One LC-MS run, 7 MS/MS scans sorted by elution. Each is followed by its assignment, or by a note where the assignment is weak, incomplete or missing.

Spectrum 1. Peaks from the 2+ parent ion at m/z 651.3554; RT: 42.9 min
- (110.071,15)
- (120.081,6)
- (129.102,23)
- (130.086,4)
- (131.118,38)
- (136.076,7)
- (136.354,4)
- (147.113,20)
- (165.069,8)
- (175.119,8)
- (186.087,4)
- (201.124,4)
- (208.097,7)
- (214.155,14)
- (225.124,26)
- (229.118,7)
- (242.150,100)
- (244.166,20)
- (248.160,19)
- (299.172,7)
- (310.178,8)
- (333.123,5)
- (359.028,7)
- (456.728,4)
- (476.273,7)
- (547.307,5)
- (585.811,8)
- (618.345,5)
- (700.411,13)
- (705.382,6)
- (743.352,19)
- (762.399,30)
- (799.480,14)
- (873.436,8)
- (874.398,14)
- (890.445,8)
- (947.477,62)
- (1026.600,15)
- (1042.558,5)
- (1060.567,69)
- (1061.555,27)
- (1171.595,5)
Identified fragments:
- y1 +K, 147.11
- y2 +T, 248.16
- y4 +EV, 476.27
- y5 +A, 547.31
- y6 +A, 618.35
- y7 +S, 705.38
- y8 +G, 762.40
- y10 +GQ, 947.48
- y11 +L, 1060.57
- b2 +IQ, 242.15
- y1-H2O, 129.10
- y1-NH3, 130.09
- y9-NH3, 873.44
- y11-H2O, 1042.56
- y12-NH3, 1171.60
- y12-H2O++, 585.81
- b2-NH3, 225.12
- a2, 214.16
- GQ internal, 186.09
- VT internal, 201.12
- EV internal, 229.12
- QLG internal, 299.17
Proposed peptide: IQLGQGSAAEVTK
How sure: very high, 99%
Runners-up: none in contention

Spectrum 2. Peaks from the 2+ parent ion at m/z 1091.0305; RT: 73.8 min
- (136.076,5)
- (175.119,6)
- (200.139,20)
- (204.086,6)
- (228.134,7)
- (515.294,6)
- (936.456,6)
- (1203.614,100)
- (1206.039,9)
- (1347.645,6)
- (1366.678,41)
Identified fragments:
- y1 +R, 175.12
- y8, 936.46
- y11 +PGL, 1203.61
- y12 +Y, 1366.68
- GLG internal, 228.13
- imm Y, 136.08
Proposed peptide: GDIEEGTLYPGLGYGENQLR
How sure: low, 60%
Runners-up: something unlisted (low, 40%)

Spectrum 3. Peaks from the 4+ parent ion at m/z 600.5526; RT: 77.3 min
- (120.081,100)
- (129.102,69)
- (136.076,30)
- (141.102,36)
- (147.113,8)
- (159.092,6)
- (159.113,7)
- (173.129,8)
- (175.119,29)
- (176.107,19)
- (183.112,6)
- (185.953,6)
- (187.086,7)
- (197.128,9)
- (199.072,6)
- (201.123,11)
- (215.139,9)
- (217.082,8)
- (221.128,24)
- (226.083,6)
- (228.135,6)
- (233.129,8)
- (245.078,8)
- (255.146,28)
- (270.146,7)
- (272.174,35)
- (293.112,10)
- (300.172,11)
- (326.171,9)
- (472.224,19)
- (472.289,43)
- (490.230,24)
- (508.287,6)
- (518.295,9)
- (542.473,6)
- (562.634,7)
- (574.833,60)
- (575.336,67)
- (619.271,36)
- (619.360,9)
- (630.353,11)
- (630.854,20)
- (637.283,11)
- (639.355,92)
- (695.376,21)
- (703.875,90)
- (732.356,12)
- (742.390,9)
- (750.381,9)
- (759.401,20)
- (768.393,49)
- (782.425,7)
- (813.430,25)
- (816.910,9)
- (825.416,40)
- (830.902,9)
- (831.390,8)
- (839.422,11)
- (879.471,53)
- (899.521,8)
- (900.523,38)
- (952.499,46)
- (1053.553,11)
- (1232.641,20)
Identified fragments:
- y1 +R, 175.12
- y2 +P, 272.17
- y4 +SL, 472.29
- y5 +F, 619.36
- y6 +Y, 782.43
- y7 +P, 879.47
- y8++ +R, 518.30
- y9++ +L, 574.83
- y10++ +E, 639.36
- y11++ +E, 703.88
- y12++ +E, 768.39
- y13++ +N, 825.42
- b2 +ES, 217.08
- b5 +KYE, 637.28
- b6 +L, 750.38
- y2-NH3, 255.15
- y4-NH3++, 228.14
- y10-H2O++, 630.35
- y12-H2O++, 759.40
- y13-NH3++, 816.91
- b2-H2O, 199.07
- b4-H2O, 490.23
- b5-H2O, 619.27
- b6-H2O, 732.36
- SL-CO internal, 173.13
- SL-H2O internal, 183.11
- SL internal, 201.12
- YE internal, 293.11
- imm F, 120.08
- imm Y, 136.08
- y9++ iso1, 575.34
Proposed peptide: ESKYELNEEELRPYFSLPR
How sure: very high, 99%
Runners-up: none in contention

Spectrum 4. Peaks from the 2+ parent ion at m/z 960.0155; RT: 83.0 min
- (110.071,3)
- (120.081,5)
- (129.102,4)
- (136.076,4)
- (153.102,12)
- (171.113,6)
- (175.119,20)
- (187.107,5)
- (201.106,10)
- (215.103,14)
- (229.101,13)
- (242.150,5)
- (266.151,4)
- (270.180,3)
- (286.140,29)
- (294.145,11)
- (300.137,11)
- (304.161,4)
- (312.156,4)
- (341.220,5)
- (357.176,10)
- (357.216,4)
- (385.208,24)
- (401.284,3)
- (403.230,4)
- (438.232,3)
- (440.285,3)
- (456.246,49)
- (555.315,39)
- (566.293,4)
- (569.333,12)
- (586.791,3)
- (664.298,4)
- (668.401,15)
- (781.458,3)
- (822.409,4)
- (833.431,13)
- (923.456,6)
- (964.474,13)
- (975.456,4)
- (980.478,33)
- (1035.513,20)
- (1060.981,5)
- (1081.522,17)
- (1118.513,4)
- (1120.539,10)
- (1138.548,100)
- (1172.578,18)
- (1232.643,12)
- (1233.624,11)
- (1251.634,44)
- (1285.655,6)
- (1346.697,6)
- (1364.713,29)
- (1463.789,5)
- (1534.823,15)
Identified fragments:
- y1 +R, 175.12
- y2 +E, 304.16
- y3 +V, 403.23
- y4 +Y, 566.29
- y7 +NAA, 822.41
- y8 +T, 923.46
- y9 +G, 980.48
- y10 +T, 1081.52
- y11 +G, 1138.55
- y12 +L, 1251.63
- y13 +I, 1364.71
- y14 +V, 1463.79
- y15 +A, 1534.82
- b2 +DV, 215.10
- b3 +A, 286.14
- b4 +V, 385.21
- b5 +A, 456.25
- b6 +V, 555.32
- b7 +I, 668.40
- y11-H2O, 1120.54
- y12-H2O, 1233.62
- y13-H2O, 1346.70
- b5-H2O, 438.23
- a2, 187.11
- a4, 357.22
- VA internal, 171.11
- AVA internal, 242.15
- VAV internal, 270.18
- VAVA internal, 341.22
- imm Y, 136.08
Proposed peptide: DVAVAVILGTGTNAAYVER
How sure: very high, 99%
Runners-up: none in contention

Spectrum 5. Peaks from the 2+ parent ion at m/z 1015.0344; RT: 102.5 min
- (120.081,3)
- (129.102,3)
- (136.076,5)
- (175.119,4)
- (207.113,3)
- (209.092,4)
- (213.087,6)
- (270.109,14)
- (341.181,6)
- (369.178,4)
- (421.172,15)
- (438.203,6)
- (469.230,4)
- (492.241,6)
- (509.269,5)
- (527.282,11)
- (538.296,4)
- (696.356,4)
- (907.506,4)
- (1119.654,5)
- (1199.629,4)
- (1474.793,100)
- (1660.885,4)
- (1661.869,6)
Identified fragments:
- y1 +R, 175.12
- y4 +SYL, 538.30
- y7 +QIQ, 907.51
- y9 +LV, 1119.65
- y12 +PEE, 1474.79
- y14 +SV, 1660.89
- b3 +GPD, 270.11
- b4 +V, 369.18
- b5-H2O, 438.20
- a4, 341.18
- PD internal, 213.09
- PEEL internal, 469.23
- PEELVQ internal, 696.36
- imm Y, 136.08
Proposed peptide: GPDVSVPEELVQIQSYLR
How sure: high, 90%
Runners-up: none in contention

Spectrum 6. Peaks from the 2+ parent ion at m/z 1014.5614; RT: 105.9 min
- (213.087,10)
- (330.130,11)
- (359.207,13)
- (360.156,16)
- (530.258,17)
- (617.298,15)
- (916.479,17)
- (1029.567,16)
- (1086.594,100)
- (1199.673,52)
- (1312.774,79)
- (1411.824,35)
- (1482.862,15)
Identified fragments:
- y3 +PSR, 359.21
- y8, 916.48
- y9 +L, 1029.57
- y10 +G, 1086.59
- y11 +L, 1199.67
- y12 +L, 1312.77
- y13 +V, 1411.82
- y14 +A, 1482.86
- b6, 617.30
- PD internal, 213.09
- PDF internal, 360.16
- PDFAV internal, 530.26
Proposed peptide: VSPDFAVLLGLQQSLTPSR
How sure: high, 90%
Runners-up: none in contention

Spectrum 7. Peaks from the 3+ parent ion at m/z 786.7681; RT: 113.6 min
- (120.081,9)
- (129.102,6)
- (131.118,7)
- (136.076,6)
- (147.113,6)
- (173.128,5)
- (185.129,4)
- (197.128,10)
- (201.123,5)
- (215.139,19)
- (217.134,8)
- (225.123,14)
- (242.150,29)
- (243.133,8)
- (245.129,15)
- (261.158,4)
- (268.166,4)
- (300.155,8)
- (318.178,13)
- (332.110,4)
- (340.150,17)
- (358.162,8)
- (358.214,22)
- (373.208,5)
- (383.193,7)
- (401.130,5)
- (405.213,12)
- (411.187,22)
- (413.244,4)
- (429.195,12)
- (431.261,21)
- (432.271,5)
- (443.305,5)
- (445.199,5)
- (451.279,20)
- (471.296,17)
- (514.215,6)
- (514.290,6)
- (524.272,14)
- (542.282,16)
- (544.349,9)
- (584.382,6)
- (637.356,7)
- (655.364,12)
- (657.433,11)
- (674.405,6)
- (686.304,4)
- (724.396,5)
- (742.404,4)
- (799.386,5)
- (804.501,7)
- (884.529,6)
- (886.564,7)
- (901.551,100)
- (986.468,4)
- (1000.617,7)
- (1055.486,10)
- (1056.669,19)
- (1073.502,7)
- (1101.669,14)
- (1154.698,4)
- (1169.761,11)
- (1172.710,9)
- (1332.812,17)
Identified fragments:
- y1 +K, 147.11
- y2 +N, 261.16
- y3 +G, 318.18
- y4 +L, 431.26
- y5 +I, 544.35
- y6 +L, 657.43
- y7 +F, 804.50
- y8 +P, 901.55
- y8++, 451.28
- y9 +V, 1000.62
- y10 +T, 1101.67
- y11 +A, 1172.71
- b2 +EL, 243.13
- b3 +D, 358.16
- b4 +A, 429.20
- b5 +L, 542.28
- b6 +L, 655.36
- b7 +S, 742.40
- b9 +DE, 986.47
- b10 +S, 1073.50
- y1-H2O, 129.10
- y8-NH3, 884.53
- y11-H2O, 1154.70
- b2-H2O, 225.12
- b3-H2O, 340.15
- b4-H2O, 411.19
- b5-H2O, 524.27
- b6-H2O, 637.36
- b7-H2O, 724.40
- b10-H2O, 1055.49
- a2, 215.14
- a5, 514.29
- LS-CO internal, 173.13
- AL internal, 185.13
- VP internal, 197.13
- LS internal, 201.12
- PF-CO internal, 217.13
- PF internal, 245.13
- LDA internal, 300.16
- SDE internal, 332.11
- PFL internal, 358.21
- SLAT internal, 373.21
- PFLI internal, 471.30
- PFLIL internal, 584.38
- imm F, 120.08
Proposed peptide: ELDALLSDESLATVPFLILGNK
How sure: very high, 99%
Runners-up: none in contention

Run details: Species of origin: Solanum lycopersicum. Proteomes of tomato Micro-Tom wild type and gh3 mutant stamens are compared. Stamens from 10 mm buds were sampled under normal conditions and after 5 days of heat stress. The design tests genotype and heat effects. Recorded for this sample: strain: Micro-Tom; material: stamens from 10 mm floral buds. The peptides result from digestion with trypsin. Measured on Q Exactive.